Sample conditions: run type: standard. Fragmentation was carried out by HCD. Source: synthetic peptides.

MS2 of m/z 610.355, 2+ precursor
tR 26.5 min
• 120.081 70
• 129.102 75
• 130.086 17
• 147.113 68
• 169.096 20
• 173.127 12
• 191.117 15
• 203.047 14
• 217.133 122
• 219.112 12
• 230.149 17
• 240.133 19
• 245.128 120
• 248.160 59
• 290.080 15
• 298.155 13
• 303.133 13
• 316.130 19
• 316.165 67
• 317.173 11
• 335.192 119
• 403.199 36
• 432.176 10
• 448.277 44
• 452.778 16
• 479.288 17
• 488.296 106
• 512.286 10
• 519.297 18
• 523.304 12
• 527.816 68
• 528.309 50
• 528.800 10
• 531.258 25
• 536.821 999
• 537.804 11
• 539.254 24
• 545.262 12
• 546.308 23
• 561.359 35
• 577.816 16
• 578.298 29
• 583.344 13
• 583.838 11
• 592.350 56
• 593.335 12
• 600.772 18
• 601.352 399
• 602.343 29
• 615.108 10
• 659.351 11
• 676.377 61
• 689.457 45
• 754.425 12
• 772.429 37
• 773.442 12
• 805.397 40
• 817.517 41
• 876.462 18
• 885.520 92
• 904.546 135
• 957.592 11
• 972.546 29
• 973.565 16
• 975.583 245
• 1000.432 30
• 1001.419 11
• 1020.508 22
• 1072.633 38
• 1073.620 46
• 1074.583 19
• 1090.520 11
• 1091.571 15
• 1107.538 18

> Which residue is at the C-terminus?
Lysine (K)

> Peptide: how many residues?
Its length is 11 residues.

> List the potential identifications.
FPASQKLISTK
Probability correct: 99%

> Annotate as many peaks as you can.
147.113 is y1 | 248.160 is y2 | 335.192 is y3 | 448.277 is y4 | 561.359 is y5 | 689.457 is y6 | 817.517 is y7 | 904.546 is y8 | 452.778 is y8++ | 975.583 is y9 | 488.296 is y9++ | 1072.633 is y10 | 536.821 is y10++ | 245.128 is b2 | 316.165 is b3 | 403.199 is b4 | 531.258 is b5 | 659.351 is b6 | 772.429 is b7 | 885.520 is b8 | 972.546 is b9 | 129.102 is y1-H2O | 130.086 is y1-NH3 | 230.149 is y2-H2O | 479.288 is y9-H2O++ | 527.816 is y10-H2O++ | 528.309 is y10-NH3++ | 298.155 is b3-H2O | 754.425 is b7-H2O | 217.133 is a2 | 601.352 is precursor-H2O++ | 169.096 is internal PA | 512.286 is internal PASQK | 120.081 is F immonium

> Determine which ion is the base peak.
m/z 536.821 corresponds to y10++, i.e. the last 10 residues (PASQKLISTK), charge 2+.

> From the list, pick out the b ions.
b2, b3, b4, b5, b6, b7, b8 and b9.

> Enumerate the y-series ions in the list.
y1, y2, y3, y4, y5, y6, y7, y8, y9 and y10.